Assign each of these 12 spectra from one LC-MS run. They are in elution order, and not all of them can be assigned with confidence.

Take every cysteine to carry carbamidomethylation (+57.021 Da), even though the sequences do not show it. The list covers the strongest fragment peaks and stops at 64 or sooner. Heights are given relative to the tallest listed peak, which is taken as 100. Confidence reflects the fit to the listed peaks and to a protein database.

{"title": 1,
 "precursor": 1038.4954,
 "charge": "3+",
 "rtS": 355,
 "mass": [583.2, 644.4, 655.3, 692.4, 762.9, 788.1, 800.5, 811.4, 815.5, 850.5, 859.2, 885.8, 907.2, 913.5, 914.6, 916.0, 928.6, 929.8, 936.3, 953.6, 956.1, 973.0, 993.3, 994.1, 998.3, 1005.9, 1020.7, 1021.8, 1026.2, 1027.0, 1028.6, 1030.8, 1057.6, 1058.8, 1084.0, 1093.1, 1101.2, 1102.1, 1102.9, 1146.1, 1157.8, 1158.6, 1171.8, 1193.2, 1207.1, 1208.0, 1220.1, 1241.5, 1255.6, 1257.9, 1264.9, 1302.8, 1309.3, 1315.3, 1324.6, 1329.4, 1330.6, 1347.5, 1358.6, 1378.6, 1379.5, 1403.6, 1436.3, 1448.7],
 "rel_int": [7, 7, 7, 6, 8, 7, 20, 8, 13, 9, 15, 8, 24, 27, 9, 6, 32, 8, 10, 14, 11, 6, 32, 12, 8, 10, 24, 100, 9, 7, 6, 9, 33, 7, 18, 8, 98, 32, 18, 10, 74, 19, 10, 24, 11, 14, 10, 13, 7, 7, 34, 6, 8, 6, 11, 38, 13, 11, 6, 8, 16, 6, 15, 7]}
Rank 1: ELDVEDVISEEIDLNTEAAVNISEHSSR
Probability: 90%
Other contenders: none
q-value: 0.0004
Measured neutral mass: 3112.464 Da
Ions assigned: 815.5 = y7, 1028.6 = y9, 928.6 = y17^2, 993.3 = y18^2, 1057.6 = y19^2, 1101.2 = y20^2, 1157.8 = y21^2, 1264.9 = y23^2, 1329.4 = y24^2, 1378.6 = y25^2, 1436.3 = y26^2, 913.5 = b8, 1093.1 = b20^2, 800.5 = b7 or b14^2, 914.6 = b8 iso1

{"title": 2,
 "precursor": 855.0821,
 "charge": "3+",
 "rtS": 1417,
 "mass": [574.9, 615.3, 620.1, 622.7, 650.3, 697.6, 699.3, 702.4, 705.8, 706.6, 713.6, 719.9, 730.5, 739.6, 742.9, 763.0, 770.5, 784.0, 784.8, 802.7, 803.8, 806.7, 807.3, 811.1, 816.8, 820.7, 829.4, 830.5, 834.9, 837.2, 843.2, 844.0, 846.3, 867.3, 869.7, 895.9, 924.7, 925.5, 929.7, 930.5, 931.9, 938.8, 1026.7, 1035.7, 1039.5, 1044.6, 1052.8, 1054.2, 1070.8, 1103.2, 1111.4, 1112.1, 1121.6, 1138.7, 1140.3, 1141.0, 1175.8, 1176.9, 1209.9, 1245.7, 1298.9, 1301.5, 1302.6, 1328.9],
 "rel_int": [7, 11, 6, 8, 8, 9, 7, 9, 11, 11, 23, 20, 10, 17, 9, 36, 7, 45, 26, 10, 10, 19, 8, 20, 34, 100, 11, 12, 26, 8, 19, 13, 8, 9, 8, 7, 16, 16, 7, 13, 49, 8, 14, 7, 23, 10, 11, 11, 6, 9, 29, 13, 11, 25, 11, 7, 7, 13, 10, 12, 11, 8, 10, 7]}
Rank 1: DVKDEDKPVVHYVDGQSGTSPYK
Probability: 99%
Other contenders: none
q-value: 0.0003
Measured neutral mass: 2562.224 Da
Ions assigned: 739.6 = y7, 924.7 = y9, 1039.5 = y10, 1138.7 = y11, 931.9 = y17^2, 1111.4 = y20^2, 784.0 = y21^3, 816.8 = y22^3, 702.4 = b6, 830.5 = b7, 1026.7 = b9, 713.6 = b12^2, 763.0 = b13^2, 820.7 = b14^2, 1035.7 = b19^2, 719.9 = y13^2 or b20^3

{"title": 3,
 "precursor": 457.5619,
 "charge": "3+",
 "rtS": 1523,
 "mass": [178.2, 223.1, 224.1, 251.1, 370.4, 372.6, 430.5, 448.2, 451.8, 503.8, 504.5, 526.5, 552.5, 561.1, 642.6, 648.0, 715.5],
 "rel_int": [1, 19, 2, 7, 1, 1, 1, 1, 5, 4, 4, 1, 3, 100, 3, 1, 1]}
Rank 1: SYNFDEVVNRK
Probability: 99%
Other contenders: none
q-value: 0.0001
Measured neutral mass: 1369.664 Da
Ions assigned: 503.8 = y8^2, 561.1 = y9^2, 642.6 = y10^2, 251.1 = b2, 223.1 = a2, 451.8 = precursor-H2O^3

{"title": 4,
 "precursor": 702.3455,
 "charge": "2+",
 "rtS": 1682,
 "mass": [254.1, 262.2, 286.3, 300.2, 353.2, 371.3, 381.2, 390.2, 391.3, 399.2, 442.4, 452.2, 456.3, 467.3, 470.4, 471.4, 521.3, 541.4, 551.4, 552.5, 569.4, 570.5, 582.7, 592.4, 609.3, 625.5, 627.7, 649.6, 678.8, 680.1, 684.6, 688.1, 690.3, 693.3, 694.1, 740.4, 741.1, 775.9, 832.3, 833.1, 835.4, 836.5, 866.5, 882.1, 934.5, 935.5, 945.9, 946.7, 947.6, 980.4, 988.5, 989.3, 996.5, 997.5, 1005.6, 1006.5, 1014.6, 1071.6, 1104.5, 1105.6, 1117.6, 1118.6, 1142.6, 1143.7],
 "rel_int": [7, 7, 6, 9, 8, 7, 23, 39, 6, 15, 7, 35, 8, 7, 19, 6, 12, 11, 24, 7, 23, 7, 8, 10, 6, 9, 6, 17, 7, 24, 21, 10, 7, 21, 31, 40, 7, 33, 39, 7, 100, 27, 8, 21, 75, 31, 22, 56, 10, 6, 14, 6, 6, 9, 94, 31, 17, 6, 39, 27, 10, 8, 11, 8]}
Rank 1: EGIVAVENAMGADK
Probability: 99%
Other contenders: none
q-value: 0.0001
Measured neutral mass: 1402.676 Da
Ions assigned: 262.2 = y2, 390.2 = y4, 521.3 = y5, 592.4 = y6, 835.4 = y8, 934.5 = y9, 1005.6 = y10, 1104.5 = y11, 300.2 = b3, 399.2 = b4, 470.4 = b5, 569.4 = b6, 1014.6 = b10, 1071.6 = b11, 1142.6 = b12, 988.5 = y10-NH3, 381.2 = b4-H2O, 452.2 = b5-H2O, 551.4 = b6-H2O, 866.5 = b9-NH3, 996.5 = b10-H2O, 997.5 = b10-NH3, 371.3 = a4, 442.4 = a5, 541.4 = a6, 693.3 = precursor-H2O^2, 391.3 = y4 iso1, 471.4 = b5 iso1, 552.5 = b6-H2O iso1, 570.5 = b6 iso1, 836.5 = y8 iso1, 935.5 = y9 iso1, 989.3 = y10-NH3 iso1, 1006.5 = y10 iso1, 1105.6 = y11 iso1, 1143.7 = b12 iso1

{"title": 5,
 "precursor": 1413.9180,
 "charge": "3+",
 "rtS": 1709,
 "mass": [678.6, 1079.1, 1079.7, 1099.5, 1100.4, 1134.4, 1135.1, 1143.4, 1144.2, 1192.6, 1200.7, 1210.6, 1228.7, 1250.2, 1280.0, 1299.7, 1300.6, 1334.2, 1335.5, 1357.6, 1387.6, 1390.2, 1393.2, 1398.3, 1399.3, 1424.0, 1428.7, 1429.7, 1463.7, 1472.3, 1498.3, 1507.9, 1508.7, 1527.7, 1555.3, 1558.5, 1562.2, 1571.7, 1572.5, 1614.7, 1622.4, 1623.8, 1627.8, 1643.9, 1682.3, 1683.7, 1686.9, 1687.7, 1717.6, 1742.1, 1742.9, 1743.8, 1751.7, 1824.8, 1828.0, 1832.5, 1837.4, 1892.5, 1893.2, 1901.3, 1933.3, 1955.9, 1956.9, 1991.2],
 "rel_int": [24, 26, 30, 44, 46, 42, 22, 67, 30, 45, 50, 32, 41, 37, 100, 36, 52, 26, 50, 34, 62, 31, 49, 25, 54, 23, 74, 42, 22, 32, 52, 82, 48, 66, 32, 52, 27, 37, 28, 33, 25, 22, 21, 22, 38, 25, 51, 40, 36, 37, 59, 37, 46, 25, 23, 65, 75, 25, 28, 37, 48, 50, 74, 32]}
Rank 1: M(+15.99)YEQTAQEQTAEQQSADQKGDDDVVEAEYEEVSDDDK
Probability: 99%
Other contenders: none
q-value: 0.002
Measured neutral mass: 4238.732 Da
Ions assigned: 678.6 = y6, 1099.5 = y9, 1228.7 = y10, 1299.7 = y11, 1428.7 = y12, 1527.7 = y13, 1079.1 = y19^2, 1143.4 = y20^2, 1200.7 = y21^2, 1472.3 = y26^2, 1507.9 = y27^2, 1558.5 = y28^2, 1622.4 = y29^2, 1686.9 = y30^2, 1955.9 = b17, 1192.6 = b21^2, 1250.2 = b22^2, 1571.7 = b28^2, 1717.6 = b30^2, 1828.0 = y33-H2O^2, 1562.2 = b28-H2O^2, 1643.9 = b29-H2O^2, 1429.7 = y12 iso1, 1956.9 = b17 iso1

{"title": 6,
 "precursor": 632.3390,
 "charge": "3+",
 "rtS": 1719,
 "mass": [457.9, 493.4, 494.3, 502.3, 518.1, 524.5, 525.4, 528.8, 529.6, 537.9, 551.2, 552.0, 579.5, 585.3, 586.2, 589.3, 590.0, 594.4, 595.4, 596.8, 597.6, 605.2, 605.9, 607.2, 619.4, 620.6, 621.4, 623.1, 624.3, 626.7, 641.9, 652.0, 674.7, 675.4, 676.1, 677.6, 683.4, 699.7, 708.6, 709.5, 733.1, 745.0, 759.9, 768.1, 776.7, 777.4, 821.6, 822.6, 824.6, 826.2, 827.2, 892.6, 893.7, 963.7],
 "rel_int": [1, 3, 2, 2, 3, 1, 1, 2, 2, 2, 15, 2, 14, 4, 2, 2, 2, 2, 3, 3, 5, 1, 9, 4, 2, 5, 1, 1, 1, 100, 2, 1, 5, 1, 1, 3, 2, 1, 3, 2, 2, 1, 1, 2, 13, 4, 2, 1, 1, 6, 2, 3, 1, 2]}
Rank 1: EDVSVQHHAALIAYLTK
Probability: 99%
Other contenders: none
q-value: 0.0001
Measured neutral mass: 1893.995 Da
Ions assigned: 595.4 = y5, 708.6 = y6, 821.6 = y7, 892.6 = y8, 733.1 = y13^2, 776.7 = y14^2, 826.2 = y15^2, 537.9 = b10^2, 594.4 = b11^2, 777.4 = b7-H2O, 551.2 = y10^2 or y15^3, 626.7 = precursor-H2O^3, 709.5 = y6 iso1, 822.6 = y7 iso1, 893.7 = y8 iso1

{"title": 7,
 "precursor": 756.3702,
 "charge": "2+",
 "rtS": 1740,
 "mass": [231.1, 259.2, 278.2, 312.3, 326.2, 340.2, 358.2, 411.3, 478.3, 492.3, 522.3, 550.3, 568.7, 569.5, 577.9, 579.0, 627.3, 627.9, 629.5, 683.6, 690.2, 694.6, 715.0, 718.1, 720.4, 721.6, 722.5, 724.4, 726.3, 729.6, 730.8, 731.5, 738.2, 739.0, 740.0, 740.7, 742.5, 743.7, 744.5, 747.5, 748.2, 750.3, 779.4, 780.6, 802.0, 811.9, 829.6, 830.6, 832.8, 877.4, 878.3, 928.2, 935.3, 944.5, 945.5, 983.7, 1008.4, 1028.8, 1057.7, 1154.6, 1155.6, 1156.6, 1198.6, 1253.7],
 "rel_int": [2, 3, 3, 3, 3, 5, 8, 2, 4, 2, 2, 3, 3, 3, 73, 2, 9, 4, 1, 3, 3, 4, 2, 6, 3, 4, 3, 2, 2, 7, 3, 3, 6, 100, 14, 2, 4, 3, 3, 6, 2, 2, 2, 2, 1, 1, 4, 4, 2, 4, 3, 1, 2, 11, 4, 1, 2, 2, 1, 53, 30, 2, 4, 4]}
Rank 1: EEVPIDSSYTIMK
Probability: 99%
Other contenders: none
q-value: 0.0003
Measured neutral mass: 1510.726 Da
Ions assigned: 278.2 = y2, 492.3 = y4, 742.5 = y6, 944.5 = y8, 1154.6 = y10, 577.9 = y10^2, 1253.7 = y11, 627.3 = y11^2, 259.2 = b2, 358.2 = b3, 724.4 = y6-H2O, 340.2 = b3-H2O, 550.3 = b5-H2O, 747.5 = precursor-H2O^2, 945.5 = y8 iso1, 1155.6 = y10 iso1

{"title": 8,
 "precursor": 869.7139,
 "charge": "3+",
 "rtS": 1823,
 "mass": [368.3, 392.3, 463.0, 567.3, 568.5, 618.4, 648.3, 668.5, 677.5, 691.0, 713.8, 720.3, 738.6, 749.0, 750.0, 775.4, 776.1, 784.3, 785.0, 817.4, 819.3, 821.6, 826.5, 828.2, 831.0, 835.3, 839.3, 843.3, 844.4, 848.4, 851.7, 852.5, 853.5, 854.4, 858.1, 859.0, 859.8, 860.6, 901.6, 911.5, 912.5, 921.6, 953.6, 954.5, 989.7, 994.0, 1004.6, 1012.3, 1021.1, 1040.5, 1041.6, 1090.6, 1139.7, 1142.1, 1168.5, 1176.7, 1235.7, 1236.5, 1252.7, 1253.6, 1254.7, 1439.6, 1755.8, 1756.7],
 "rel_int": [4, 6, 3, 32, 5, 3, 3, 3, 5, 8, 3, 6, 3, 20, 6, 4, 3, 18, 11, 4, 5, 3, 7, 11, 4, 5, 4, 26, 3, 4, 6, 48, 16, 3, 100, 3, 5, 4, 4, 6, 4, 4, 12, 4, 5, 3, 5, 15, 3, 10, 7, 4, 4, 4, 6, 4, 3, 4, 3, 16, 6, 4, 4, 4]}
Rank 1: M(+15.99)MIANATGCSSIWGASTPSTPYCK
Probability: 55%
Other contenders: MM(+15.99)IANATGCSSIWGASTPSTPYCK (45%)
Same sequence; the site is what is uncertain.
Measured neutral mass: 2606.120 Da
Ions assigned for the leading candidate: 567.3 = y4, 668.5 = y5, 852.5 = y7, 953.6 = y8, 1040.5 = y9, 1168.5 = y11, 821.6 = y15^2, 901.6 = y16^2, 392.3 = b3, 648.3 = b6, 1253.6 = b12, 1439.6 = b13, 720.3 = b13^2, 749.0 = b14^2, 784.3 = b15^2, 828.2 = b16^2, 1755.8 = b17, 1021.1 = b20^2, 1235.7 = b12-H2O, 618.4 = b12-H2O^2, 1012.3 = b20-H2O^2, 1142.1 = b22-H2O^2, 568.5 = y4 iso1, 853.5 = y7 iso1, 954.5 = y8 iso1, 1041.6 = y9 iso1, 1254.7 = b12 iso1, 1756.7 = b17 iso1

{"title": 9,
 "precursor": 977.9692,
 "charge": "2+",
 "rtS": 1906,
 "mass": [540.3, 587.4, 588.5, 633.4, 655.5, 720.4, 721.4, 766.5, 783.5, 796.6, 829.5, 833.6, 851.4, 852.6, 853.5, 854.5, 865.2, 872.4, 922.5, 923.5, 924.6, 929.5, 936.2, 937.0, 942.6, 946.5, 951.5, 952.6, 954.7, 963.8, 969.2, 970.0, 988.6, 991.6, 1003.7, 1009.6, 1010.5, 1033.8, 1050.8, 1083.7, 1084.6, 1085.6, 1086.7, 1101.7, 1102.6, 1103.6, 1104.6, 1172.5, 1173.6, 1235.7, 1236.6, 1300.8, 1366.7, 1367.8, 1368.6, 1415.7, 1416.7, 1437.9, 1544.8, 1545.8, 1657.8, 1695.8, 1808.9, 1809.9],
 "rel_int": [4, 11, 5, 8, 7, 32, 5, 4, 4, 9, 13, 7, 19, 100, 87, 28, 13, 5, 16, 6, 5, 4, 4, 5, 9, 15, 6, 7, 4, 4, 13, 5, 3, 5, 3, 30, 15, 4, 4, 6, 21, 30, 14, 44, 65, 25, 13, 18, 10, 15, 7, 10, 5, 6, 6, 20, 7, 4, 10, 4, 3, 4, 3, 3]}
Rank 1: ILALEDQYSAMSDEELK
Probability: 99%
Other contenders: none
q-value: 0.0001
Measured neutral mass: 1953.924 Da
Ions assigned: 633.4 = y5, 720.4 = y6, 851.4 = y7, 922.5 = y8, 1009.6 = y9, 1172.5 = y10, 1300.8 = y11, 1415.7 = y12, 1544.8 = y13, 1657.8 = y14, 829.5 = y14^2, 865.2 = y15^2, 540.3 = b5, 655.5 = b6, 783.5 = b7, 946.5 = b8, 1235.7 = b11, 1437.9 = b13, 1695.8 = b15, 1808.9 = b16, 991.6 = y9-H2O, 766.5 = b7-NH3, 929.5 = b8-NH3, 969.2 = precursor-H2O^2, 721.4 = y6 iso1, 923.5 = y8 iso1, 1010.5 = y9 iso1, 1173.6 = y10 iso1, 1236.6 = b11 iso1, 1416.7 = y12 iso1, 1545.8 = y13 iso1, 1809.9 = b16 iso1

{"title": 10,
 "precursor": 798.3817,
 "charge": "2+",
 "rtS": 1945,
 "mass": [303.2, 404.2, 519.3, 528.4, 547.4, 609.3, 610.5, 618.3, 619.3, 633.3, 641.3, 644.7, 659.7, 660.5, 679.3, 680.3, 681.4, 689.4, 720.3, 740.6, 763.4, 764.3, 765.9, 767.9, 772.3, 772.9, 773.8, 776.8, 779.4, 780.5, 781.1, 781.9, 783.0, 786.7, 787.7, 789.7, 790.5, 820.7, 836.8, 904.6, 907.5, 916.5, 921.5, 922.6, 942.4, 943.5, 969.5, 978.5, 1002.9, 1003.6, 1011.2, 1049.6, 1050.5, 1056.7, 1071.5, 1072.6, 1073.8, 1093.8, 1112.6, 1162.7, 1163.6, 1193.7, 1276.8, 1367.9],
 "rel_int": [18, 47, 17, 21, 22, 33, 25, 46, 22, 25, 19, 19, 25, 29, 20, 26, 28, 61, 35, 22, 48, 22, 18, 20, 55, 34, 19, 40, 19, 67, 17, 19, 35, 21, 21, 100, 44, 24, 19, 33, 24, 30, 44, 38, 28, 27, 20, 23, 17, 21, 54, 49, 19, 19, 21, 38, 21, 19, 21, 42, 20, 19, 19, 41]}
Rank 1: SCSVLQTMADVTGAR
Probability: 99%
Other contenders: none
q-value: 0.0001
Measured neutral mass: 1594.749 Da
Ions assigned: 303.2 = y3, 404.2 = y4, 618.3 = y6, 689.4 = y7, 921.5 = y9, 1049.6 = y10, 1162.7 = y11, 547.4 = b5, 907.5 = b8, 978.5 = b9, 519.3 = a5, 789.7 = precursor-H2O^2, 619.3 = y6 iso1, 1050.5 = y10 iso1, 1163.6 = y11 iso1

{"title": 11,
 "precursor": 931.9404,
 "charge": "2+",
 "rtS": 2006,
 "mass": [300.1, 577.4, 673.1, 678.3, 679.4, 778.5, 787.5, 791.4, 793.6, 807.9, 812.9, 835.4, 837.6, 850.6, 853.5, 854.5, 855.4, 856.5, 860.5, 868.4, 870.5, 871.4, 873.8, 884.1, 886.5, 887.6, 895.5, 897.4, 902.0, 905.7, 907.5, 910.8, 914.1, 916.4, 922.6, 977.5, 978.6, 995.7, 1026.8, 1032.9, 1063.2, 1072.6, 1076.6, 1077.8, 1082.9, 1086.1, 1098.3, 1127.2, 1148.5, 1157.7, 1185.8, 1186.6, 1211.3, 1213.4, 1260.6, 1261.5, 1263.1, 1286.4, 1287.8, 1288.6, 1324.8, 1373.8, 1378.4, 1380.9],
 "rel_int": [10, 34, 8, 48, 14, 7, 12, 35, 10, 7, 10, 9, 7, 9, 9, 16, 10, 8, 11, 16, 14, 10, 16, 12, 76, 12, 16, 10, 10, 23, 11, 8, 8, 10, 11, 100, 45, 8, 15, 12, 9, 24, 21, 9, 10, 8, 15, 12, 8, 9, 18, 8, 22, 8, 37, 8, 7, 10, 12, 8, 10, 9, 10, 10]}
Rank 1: DVDSQELVWITSEGER
Probability: 90%
Other contenders: none
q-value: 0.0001
Measured neutral mass: 1861.866 Da
Ions assigned: 577.4 = y5, 678.3 = y6, 791.4 = y7, 977.5 = y8, 1076.6 = y9, 787.5 = b7, 886.5 = b8, 1072.6 = b9, 1185.8 = b10, 1373.8 = b12, 1157.7 = a10, 679.4 = y6 iso1, 887.6 = b8 iso1, 978.6 = y8 iso1, 1186.6 = b10 iso1

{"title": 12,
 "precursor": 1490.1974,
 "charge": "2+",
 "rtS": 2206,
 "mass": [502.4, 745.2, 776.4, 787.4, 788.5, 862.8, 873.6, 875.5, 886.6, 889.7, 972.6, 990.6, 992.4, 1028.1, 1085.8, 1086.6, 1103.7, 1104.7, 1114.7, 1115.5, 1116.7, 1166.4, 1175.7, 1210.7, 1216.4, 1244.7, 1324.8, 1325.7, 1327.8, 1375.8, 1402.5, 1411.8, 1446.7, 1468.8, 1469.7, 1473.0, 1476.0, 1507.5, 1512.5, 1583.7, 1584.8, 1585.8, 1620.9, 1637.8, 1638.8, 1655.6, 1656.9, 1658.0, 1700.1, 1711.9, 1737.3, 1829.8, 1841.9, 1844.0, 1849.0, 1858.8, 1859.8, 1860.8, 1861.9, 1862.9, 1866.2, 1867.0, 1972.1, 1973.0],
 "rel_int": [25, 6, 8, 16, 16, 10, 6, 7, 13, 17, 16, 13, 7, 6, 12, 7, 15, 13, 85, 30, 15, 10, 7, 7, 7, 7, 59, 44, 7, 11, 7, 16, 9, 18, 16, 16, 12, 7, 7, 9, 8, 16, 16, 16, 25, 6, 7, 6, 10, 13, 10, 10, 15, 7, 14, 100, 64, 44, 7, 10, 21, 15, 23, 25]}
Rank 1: ETATIDYLTICDDGSPLPMVGDLPEKE
Probability: 90%
Other contenders: none
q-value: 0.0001
Measured neutral mass: 2978.380 Da
Ions assigned: 502.4 = y4, 787.4 = y7, 886.6 = y8, 1114.7 = y10, 1324.8 = y12, 1411.8 = y13, 1468.8 = y14, 1583.7 = y15, 1858.8 = y17, 1972.1 = y18, 1655.6 = b15, 1210.7 = y11-NH3, 1841.9 = y17-NH3, 1028.1 = y19-H2O^2, 776.4 = b7-H2O, 889.7 = b8-H2O, 990.6 = b9-H2O, 1103.7 = b10-H2O, 1637.8 = b15-H2O, 1104.7 = b10-H2O iso1, 1115.5 = y10 iso1, 1325.7 = y12 iso1, 1469.7 = y14 iso1, 1584.8 = y15 iso1, 1859.8 = y17 iso1, 1973.0 = y18 iso1

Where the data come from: The sample derives from Eubacterium limosum. Conditions of this sample: strain: ATCC 8486; genome: CP019962.1; material: cells; treatment: gamma-butyrobetaine as growth substrate; dose: 50 mM; medium: defined anaerobic low salt medium. Digestion of the proteins employed trypsin. Acquisition was done on Orbitrap Fusion. Fragments were measured at unit resolution, so match them within 0.5 m/z.